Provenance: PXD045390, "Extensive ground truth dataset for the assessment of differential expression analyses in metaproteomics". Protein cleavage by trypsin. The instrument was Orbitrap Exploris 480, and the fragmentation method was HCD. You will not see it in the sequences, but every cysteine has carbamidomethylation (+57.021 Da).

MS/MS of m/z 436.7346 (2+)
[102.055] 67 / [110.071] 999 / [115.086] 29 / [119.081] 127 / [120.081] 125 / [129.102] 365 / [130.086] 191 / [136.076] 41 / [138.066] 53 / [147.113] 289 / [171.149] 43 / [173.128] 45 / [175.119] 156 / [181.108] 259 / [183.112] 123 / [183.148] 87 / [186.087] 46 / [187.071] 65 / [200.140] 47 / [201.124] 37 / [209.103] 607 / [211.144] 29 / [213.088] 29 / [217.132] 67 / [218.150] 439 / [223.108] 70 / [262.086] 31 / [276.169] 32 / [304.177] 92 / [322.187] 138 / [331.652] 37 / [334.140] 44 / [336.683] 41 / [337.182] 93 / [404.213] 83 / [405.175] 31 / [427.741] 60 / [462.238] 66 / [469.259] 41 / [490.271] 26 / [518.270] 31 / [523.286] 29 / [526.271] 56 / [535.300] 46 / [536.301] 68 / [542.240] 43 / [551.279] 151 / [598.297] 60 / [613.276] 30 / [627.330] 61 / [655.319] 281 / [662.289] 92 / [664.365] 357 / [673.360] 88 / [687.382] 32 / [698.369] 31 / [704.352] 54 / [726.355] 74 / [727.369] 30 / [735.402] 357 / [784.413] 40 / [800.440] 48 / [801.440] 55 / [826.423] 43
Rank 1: HAIFGEAK (0.99)
Molecular formula: C40H61N11O11 | Intensity explained: 70% | Cleavages seen: 7 of 7 | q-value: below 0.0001 | Measured neutral mass: 871.455 Da
Fragment annotation: imm. E 102.055, imm. H 110.071, imm. F 120.081, y1-H2O 129.102, y1-NH3 130.086, y1 147.113, a2 181.108, int GE 187.071, y2-H2O 200.140, y2-NH3 201.124, b2 209.103, y2 218.150, b3-H2O 304.177, b3 322.187, int FGE 334.140, y4 404.213, int FGEA 405.175, b4 469.259, b5 526.271, y5 551.279, b6 655.319, y6 664.365, b7 726.355, y7 735.402